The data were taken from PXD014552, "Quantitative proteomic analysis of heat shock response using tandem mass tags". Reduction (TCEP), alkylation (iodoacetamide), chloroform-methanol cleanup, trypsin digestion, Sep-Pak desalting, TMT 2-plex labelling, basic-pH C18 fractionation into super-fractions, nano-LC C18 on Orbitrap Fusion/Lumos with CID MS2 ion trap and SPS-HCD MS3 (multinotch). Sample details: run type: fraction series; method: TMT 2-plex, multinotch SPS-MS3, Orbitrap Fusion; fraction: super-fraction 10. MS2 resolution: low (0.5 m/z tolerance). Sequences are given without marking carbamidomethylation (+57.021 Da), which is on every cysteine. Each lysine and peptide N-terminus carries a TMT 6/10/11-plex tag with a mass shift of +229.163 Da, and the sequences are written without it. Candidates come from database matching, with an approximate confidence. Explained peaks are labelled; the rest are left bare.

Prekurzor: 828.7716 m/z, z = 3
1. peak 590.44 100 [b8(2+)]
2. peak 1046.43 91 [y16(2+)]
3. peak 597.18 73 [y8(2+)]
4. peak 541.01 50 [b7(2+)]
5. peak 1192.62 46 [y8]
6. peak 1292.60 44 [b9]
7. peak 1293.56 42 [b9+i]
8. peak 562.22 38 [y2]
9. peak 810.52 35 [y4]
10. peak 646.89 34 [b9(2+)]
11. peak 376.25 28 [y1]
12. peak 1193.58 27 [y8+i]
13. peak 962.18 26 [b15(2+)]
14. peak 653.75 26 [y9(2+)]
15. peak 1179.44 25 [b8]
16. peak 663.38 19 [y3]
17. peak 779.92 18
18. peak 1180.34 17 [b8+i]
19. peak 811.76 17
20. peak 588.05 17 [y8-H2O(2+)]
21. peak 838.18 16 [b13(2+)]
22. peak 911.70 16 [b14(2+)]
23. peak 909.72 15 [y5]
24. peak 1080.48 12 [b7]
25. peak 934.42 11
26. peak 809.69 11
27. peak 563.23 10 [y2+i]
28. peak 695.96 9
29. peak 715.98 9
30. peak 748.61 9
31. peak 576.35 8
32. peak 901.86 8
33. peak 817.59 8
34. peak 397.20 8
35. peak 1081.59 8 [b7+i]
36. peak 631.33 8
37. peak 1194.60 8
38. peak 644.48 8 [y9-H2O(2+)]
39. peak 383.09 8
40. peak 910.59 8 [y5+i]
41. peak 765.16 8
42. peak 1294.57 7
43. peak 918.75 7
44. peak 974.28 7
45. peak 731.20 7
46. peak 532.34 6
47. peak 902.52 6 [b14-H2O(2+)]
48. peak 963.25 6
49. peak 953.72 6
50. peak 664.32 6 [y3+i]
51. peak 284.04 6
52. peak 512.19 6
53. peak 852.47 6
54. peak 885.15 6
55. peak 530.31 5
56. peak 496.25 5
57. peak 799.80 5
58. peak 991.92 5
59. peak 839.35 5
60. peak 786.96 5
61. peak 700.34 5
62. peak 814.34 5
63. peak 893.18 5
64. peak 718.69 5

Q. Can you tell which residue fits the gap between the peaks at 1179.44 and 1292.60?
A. Gap of 113.16 observed, consistent with residue mass 113.08 for leucine or isoleucine (L/I).

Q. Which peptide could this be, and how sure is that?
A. YNENCLGVLPGEVFTWK
Assignment confidence: 0.99

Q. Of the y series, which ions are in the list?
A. y1, y2, y3, y4, y5, y8, y9 and y16.